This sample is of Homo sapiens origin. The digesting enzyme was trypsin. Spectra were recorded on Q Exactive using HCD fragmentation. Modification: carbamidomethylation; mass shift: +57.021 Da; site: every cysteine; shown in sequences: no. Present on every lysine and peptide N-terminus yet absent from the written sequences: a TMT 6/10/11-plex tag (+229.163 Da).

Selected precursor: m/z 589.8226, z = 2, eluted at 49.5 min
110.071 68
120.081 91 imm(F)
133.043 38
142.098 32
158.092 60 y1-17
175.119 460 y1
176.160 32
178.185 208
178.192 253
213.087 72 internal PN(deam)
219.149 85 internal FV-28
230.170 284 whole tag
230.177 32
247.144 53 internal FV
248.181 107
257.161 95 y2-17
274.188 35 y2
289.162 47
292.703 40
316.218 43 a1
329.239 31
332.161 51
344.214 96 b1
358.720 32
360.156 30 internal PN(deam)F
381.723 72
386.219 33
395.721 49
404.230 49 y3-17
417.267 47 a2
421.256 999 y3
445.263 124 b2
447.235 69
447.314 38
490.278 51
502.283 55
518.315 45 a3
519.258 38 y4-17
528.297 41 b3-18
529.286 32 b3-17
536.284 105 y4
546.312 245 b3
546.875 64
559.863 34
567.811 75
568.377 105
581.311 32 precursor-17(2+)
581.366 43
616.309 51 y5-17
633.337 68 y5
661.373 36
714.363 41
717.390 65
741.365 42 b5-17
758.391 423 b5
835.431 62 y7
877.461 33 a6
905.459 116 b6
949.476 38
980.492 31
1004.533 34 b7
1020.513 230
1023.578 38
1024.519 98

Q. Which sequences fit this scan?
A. NTTPN(deam)FVR
How sure: almost certain, 99%

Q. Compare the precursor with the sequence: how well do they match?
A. Expected m/z 589.8220; deviation +1.0 ppm.